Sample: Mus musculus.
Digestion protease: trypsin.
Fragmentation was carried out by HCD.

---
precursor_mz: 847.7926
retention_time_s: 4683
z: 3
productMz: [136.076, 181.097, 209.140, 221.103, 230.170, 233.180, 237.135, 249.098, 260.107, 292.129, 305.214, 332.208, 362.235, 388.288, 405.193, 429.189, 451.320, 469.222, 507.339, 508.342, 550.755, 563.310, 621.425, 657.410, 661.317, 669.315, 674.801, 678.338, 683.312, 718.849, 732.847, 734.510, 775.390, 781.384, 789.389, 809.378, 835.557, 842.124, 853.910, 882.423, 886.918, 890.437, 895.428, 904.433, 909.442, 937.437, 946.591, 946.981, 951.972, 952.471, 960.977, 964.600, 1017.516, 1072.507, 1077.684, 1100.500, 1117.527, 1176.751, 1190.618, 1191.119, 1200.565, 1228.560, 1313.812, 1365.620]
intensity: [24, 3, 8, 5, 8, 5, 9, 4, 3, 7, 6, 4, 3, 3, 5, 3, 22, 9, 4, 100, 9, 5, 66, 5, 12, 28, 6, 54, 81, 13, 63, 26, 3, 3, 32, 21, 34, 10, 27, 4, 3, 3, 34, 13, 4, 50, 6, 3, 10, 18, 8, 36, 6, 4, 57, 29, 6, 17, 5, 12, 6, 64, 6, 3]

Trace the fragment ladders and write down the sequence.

Precursor record: m/z 847.7926 | charge 3+ | neutral mass 2540.356 Da.

y series, reading in from the C-terminus, initial value water plus a proton (19.018):
y1 451.320: +432.302 = K(+304.21)
y2 508.342: +57.022 = G
y3 621.425: +113.083 = L/I
y4 734.510: +113.085 = L/I
y5 835.557: +101.047 = T
y6 964.600: +129.043 = E
y7 1077.684: +113.084 = L/I
y8 1176.751: +99.067 = V
y9 1313.812: +137.061 = H
The whole peptide (MH+) lies 1227.55 above the last y ion, matching an unread stretch

Stepping through the b ions from the N-terminus, beginning from a proton (1.007):
b1 362.235: +361.228 = G with the terminal +304.21
b3 563.310: +201.075 = a gap (could be N + S, in either order)
b4 678.338: +115.028 = D
b5 809.378: +131.040 = M
b6 937.437: +128.059 = Q
b7 1100.500: +163.063 = Y
b8 1228.560: +128.060 = Q
b9 1365.620: +137.060 = H

Partial sequence: [+304.2071]-G[gap 201.075]DMQYQHVLETLLGK[+304.2071]. Leu and Ile weigh the same, so both are written L.

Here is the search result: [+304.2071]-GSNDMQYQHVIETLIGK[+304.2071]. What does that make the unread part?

201.075 = SN (calculated 201.075)
Its calculated mass is 2540.355 Da, and the precursor gives 2540.356.

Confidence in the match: confident, 99%
Interpreted peaks: [(451.320, "y1"), (508.342, "y2"), (621.425, "y3"), (734.510, "y4"), (835.557, "y5"), (964.600, "y6"), (1077.684, "y7"), (1176.751, "y8"), (1313.812, "y9"), (657.410, "y9++"), (362.235, "b1"), (563.310, "b3"), (678.338, "b4"), (809.378, "b5"), (937.437, "b6"), (1100.500, "b7"), (1228.560, "b8"), (1365.620, "b9"), (683.312, "b9++"), (732.847, "b10++"), (789.389, "b11++"), (853.910, "b12++"), (904.433, "b13++"), (960.977, "b14++"), (1017.516, "b15++"), (946.591, "y6-H2O"), (661.317, "b4-NH3"), (674.801, "b9-NH3++"), (895.428, "b13-H2O++"), (951.972, "b14-H2O++"), (952.471, "b14-NH3++"), (781.384, "a5"), (909.442, "a6"), (1072.507, "a7"), (1200.565, "a8"), (842.124, "parent-NH3+++"), (209.140, "int(HV-CO)"), (237.135, "int(HV)"), (260.107, "int(MQ)"), (292.129, "int(QY)"), (429.189, "int(YQH)"), (136.076, "Imm-Y"), (305.214, "cleaved tag")]